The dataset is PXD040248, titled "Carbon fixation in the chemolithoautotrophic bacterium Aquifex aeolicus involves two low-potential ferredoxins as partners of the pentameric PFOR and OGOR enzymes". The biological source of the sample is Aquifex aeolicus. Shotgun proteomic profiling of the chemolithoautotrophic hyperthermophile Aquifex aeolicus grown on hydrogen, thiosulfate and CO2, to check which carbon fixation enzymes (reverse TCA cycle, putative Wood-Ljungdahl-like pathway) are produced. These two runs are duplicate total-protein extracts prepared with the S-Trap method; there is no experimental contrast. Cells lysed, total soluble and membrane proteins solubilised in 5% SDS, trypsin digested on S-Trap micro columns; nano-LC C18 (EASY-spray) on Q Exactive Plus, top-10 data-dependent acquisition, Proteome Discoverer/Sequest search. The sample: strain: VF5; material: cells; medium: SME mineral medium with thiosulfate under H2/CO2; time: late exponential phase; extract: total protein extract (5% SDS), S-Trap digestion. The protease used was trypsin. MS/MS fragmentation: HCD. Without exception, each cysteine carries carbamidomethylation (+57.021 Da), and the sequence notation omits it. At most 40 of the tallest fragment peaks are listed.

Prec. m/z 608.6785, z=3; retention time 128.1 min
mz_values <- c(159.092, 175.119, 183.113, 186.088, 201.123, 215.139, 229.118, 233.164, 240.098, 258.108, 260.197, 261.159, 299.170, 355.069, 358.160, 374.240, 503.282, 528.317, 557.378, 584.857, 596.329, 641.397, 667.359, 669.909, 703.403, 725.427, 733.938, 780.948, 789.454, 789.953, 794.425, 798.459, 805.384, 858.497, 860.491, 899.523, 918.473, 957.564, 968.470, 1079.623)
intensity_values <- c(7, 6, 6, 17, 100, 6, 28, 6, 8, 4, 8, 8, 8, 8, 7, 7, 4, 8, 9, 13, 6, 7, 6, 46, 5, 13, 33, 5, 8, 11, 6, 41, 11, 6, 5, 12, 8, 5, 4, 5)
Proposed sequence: DLEQGLLRPVSIENLK (0.99)
Formula: C80H138N22O26
Mass error: -0.9 ppm
Backbone bonds with an ion: 11 of 15
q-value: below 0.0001
Protein: CC-adding tRNA nucleotidyltransferase (aq_2158, O67911)
Location: 165-180
Species: Aquifex aeolicus
Observed mass: 1823.014 Da
Explained peaks: y2 at 260.197; y3 at 374.240; y4 at 503.282; y6 at 703.403; y8 at 899.523; y9++ at 528.317; y10++ at 584.857; y11++ at 641.397; y12++ at 669.909; y13++ at 733.938; y14++ at 798.459; b2 at 229.118; b3 at 358.160; y13-NH3++ at 725.427; y14-H2O++ at 789.454; y14-NH3++ at 789.953; a2 at 201.123; int(QG) at 186.088; int(EQ-H2O) at 240.098; int(EQ) at 258.108; int(QGL) at 299.170